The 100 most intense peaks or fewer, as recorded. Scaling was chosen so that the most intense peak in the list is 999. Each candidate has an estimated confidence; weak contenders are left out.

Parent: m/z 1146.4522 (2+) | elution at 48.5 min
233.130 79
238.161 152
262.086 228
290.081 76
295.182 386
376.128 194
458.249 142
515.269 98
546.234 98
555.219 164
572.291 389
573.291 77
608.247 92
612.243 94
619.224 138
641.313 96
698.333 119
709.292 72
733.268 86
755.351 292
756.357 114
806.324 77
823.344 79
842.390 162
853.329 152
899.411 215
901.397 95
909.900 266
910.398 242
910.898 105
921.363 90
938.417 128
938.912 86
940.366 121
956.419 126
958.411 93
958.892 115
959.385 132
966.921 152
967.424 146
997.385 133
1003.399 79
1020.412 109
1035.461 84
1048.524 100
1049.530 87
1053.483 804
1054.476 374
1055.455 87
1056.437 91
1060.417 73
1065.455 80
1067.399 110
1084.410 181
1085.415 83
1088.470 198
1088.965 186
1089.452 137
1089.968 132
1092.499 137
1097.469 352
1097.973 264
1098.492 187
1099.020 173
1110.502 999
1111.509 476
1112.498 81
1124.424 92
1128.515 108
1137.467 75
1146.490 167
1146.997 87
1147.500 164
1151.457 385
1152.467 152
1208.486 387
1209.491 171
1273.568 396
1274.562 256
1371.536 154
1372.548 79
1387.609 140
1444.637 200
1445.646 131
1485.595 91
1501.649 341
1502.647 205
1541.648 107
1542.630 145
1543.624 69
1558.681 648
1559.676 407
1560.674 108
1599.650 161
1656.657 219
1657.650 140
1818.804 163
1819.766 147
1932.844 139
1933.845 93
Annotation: 238.161 is y2 +GR[Label:13C(6)]; 295.182 is y3 +G; 458.249 is y4 +Y; 515.269 is y5 +G; 572.291 is y6 +G; 853.329 is y9 +GGS[Phospho]; 940.366 is y10 +S; 997.385 is y11 +G; 1151.457 is y13 +PG; 1208.486 is y14 +G; 1371.536 is y15 +Y; 1485.595 is y16 +N; 1542.630 is y17 +G; 1599.650 is y18 +G; 1656.657 is y19 +G; 958.892 is y21^2 +PY; 262.086 is b2 +NM[Oxidation]; 376.128 is b4 +GG; 921.363 is b10; 1084.410 is b11 +Y; 641.313 is y7-H3PO4; 698.333 is y8-H3PO4; 755.351 is y9-H3PO4; 842.390 is y10-H3PO4; 899.411 is y11-H3PO4; 956.419 is y12-H3PO4; 1053.483 is y13-H3PO4; 1110.502 is y14-H3PO4; 1273.568 is y15-H3PO4; 1387.609 is y16-H3PO4; 1444.637 is y17-H3PO4; 1501.649 is y18-H3PO4; 1558.681 is y19-H3PO4; 1818.804 is y21-H3PO4; 909.900 is y21-H3PO4^2; 938.417 is y22-H3PO4^2; 1932.844 is y23-H3PO4; 966.921 is y23-H3PO4^2; 619.224 is b6-NH3; 733.268 is b8-NH3; 1067.399 is b11-NH3; 1124.424 is b12-NH3; 1097.469 is parent-H3PO4^2; 1137.467 is parent-H2O^2; 546.234 is PYGGGN internal; 573.291 is y6 M+1; 756.357 is y9-H3PO4 M+1; 910.398 is y21-H3PO4^2 M+1; 910.898 is y21-H3PO4^2 M+2; 938.912 is y22-H3PO4^2 M+1; 959.385 is y21^2 M+1; 967.424 is y23-H3PO4^2 M+1; 1085.415 is b11 M+1; 1097.973 is parent-H3PO4^2 M+1; 1111.509 is y14-H3PO4 M+1; 1152.467 is y13 M+1; 1209.491 is y14 M+1; 1274.562 is y15-H3PO4 M+1; 1372.548 is y15 M+1; 1445.646 is y17-H3PO4 M+1; 1502.647 is y18-H3PO4 M+1; 1543.624 is y17 M+1; 1559.676 is y19-H3PO4 M+1; 1560.674 is y19-H3PO4 M+2; 1657.650 is y19 M+1; 1933.845 is y23-H3PO4 M+1
Sequences that fit: {"NM[Oxidation]GGPYGGGNYGPGGSGGS[Phospho]GGYGGR[Label:13C(6)]": "confident, 99%"}
Formula: C84[13C]6H129N30O37PS
Cleavages seen: 17 of 24
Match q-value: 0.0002
From protein: Heterogeneous nuclear ribonucleoproteins A2/B1 (HNRNPA2B1, P22626)
Neutral mass: 2290.890 Da
Order not fixed by the main ion series: N1-M2, P5-Y6, P13-G14, G17-S19, G24-R25

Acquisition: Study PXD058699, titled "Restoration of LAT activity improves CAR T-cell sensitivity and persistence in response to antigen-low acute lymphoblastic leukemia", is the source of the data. The sample was prepared from Homo sapiens. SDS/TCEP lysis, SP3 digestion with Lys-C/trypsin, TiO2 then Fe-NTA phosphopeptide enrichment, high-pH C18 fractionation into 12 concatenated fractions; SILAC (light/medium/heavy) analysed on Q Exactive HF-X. Digestion enzyme: trypsin. Spectra were recorded on Q Exactive HF-X using HCD fragmentation.